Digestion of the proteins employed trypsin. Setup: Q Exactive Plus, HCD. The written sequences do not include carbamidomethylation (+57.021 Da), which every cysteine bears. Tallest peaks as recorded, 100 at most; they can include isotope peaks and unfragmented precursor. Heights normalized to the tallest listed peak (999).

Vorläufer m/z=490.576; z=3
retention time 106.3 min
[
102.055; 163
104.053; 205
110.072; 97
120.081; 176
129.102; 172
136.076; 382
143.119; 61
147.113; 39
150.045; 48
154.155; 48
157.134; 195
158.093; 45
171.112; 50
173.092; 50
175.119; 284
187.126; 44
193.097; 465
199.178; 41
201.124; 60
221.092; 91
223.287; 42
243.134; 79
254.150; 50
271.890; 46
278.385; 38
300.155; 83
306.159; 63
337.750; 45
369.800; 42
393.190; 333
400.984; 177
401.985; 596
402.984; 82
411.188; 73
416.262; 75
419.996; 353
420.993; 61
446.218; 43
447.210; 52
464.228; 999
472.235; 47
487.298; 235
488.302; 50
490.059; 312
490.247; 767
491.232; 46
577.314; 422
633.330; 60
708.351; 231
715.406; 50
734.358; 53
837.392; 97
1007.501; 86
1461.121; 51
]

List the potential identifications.
GYIEGLEMLASMR
Confidence: 0.99

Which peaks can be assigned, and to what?
102.055 is Imm-E | 104.053 is Imm-M | 136.076 is Imm-Y | 143.119 is int GL-28 | 158.093 is y1-17 | 171.112 is int GL | 175.119 is y1 | 193.097 is a2 | 221.092 is b2 | 243.134 is int IE | 300.155 is int IEG | 306.159 is y2 | 393.190 is y3 | 446.218 is y4-18 | 464.228 is y4 | 577.314 is y5 | 633.330 is b6 | 708.351 is y6 | 837.392 is y7 | 1007.501 is y9